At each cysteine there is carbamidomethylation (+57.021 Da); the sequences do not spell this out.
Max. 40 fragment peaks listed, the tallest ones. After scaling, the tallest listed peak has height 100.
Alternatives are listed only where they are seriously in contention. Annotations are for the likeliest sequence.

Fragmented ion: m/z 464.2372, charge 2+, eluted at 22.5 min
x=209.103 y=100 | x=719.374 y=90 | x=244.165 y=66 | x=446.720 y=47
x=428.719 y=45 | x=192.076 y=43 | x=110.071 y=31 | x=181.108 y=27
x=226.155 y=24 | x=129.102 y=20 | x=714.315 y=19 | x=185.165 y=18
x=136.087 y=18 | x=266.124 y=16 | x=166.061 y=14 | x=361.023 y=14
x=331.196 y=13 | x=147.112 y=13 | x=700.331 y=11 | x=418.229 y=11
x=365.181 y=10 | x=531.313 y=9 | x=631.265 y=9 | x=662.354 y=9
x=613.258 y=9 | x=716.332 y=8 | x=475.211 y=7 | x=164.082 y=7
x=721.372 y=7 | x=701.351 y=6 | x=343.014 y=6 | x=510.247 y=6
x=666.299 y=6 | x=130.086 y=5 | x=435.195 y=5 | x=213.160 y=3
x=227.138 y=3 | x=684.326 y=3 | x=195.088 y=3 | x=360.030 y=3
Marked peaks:
y1 +K 147.11
y2 +P 244.17
y3 +S 331.20
y4 +S 418.23
y5 +L 531.31
y6 +M 662.35
y7 +G 719.37
y8^2 +H 428.72
b2 +AH 209.10
b3 +G 266.12
b5 +ML 510.25
y1-H2O 129.10
y1-NH3 130.09
y2-H2O 226.16
y2-NH3 227.14
b7-H2O 666.30
a2 181.11
int(HG) 195.09
imm(H) 110.07
First choice: AHGMLSSPK, high
Monoisotopic mass: 926.4644 Da
Error: -4.9 ppm
Bond coverage: 8 of 8
Source protein: AT-rich interactive domain-containing protein 3A (ARID3A, Q99856)
Location: 366-374

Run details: Organism: Homo sapiens. Fragmentation was done with HCD.